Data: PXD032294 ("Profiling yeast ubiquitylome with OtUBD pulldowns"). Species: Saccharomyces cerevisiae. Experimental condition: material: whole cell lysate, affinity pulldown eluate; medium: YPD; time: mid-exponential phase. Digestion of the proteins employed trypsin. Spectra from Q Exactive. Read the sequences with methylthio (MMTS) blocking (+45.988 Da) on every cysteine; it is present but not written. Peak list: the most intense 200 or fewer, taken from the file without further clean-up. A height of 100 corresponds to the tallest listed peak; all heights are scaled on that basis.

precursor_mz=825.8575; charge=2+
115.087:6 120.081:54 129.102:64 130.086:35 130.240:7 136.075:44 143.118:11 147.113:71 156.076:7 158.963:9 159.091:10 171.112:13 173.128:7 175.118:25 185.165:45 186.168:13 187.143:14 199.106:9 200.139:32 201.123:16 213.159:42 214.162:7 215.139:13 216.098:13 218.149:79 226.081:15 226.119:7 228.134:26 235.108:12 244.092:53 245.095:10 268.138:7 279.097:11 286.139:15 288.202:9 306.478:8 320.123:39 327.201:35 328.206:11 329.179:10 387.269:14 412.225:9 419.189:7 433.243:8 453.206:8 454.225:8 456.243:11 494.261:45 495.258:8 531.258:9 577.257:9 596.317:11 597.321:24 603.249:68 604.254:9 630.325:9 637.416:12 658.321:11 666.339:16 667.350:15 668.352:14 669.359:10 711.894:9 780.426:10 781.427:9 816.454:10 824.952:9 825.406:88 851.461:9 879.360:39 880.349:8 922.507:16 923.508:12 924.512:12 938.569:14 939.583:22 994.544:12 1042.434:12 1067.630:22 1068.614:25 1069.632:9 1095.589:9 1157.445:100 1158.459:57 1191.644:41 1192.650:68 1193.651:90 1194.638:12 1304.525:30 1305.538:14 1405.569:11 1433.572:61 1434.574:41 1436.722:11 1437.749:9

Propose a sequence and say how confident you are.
{"(-17.03)-QRYGDFEYDFEAK": "confident"}

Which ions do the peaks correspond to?
147.11 → y1
218.15 → y2
494.26 → y4
268.14 → b2
603.25 → b5
879.36 → b7
1042.43 → b8
1157.45 → b9
1304.53 → b10
1433.57 → b11
129.10 → y1-H2O
130.09 → y1-NH3
200.14 → y2-H2O
201.12 → y2-NH3
329.18 → y3-H2O
1405.57 → a11
320.12 → internal GDF
120.08 → immonium F
136.08 → immonium Y
604.25 → b5 isotope
1158.46 → b9 isotope
1305.54 → b10 isotope
1434.57 → b11 isotope